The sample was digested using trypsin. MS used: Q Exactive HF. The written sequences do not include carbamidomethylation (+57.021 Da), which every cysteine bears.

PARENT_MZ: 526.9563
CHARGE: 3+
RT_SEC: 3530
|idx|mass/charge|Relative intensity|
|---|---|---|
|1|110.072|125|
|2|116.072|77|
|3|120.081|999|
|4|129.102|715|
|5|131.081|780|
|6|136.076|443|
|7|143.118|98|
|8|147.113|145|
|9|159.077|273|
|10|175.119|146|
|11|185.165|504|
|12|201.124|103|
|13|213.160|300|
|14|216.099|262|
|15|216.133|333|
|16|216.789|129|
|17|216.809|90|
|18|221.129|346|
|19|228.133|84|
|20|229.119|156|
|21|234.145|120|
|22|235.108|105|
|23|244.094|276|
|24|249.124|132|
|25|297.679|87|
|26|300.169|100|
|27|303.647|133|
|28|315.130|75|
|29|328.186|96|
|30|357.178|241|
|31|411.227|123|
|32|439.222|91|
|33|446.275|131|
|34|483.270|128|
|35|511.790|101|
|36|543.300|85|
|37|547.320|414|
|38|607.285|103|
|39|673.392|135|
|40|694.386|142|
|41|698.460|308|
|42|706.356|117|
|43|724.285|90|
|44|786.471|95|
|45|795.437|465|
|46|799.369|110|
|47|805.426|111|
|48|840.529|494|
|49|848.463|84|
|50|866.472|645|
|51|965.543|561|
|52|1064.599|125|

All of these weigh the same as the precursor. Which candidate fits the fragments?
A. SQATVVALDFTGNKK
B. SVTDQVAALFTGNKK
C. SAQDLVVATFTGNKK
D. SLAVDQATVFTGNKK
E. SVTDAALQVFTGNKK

Candidate C.

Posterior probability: 0.99
Interpreted peaks: [(147.113, "y1 +K"), (446.275, "y4 +GNK"), (547.320, "y5 +T"), (694.386, "y6 +F"), (795.437, "y7 +T"), (866.472, "y8 +A"), (965.543, "y9 +V"), (483.270, "y9++"), (1064.599, "y10 +V"), (159.077, "b2 +SA"), (129.102, "y1-H2O"), (848.463, "y8-H2O"), (131.081, "a2"), (185.165, "internal-LV-CO"), (201.124, "internal-DL-CO"), (213.160, "internal-LV"), (216.099, "internal-QD-CO"), (221.129, "internal-TF-CO"), (229.119, "internal-DL"), (244.094, "internal-QD"), (249.124, "internal-TF"), (300.169, "internal-GNK"), (315.130, "internal-AQD"), (328.186, "internal-DLV"), (357.178, "internal-QDL"), (120.081, "imm(F)")]